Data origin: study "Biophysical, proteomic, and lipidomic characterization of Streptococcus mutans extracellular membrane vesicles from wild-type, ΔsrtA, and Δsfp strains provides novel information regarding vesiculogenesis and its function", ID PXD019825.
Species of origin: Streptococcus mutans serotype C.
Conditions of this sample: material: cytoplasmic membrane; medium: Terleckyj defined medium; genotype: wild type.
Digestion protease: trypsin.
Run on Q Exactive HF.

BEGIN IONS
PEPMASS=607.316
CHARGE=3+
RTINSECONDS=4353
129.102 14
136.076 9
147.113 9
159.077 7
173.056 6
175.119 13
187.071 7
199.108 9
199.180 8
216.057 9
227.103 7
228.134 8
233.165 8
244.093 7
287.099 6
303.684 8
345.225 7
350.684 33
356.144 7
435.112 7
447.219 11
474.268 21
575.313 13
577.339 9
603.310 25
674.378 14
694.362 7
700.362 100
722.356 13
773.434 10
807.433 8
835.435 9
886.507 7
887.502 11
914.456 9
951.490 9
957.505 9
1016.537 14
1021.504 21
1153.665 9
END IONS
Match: GKIM(ox)FEIADVPEEVAR, 99%
PTMs: oxidation on M4 | Molecular formula: C80H130N20O26S | Theoretical neutral mass: 1818.9186 Da | Share of listed intensity explained: 58% | Backbone bonds with an ion: 9 of 15 | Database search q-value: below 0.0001 | Taxon: Streptococcus mutans | Order not shown by the fragments: G1-E6, V14-A15
Interpreted peaks: 159.077: int AD-CO; 175.119: y1; 187.071: int AD; 199.108: int PE-CO; 227.103: int PE; 345.225: y3; 350.684: y6++; 356.144: int PEE; 474.268: y4; 603.310: y5; 694.362: a6; 700.362: y6; 722.356: b6; 835.435: b7; 914.456: y8; 957.505: b9-CH4SO; 1021.504: b9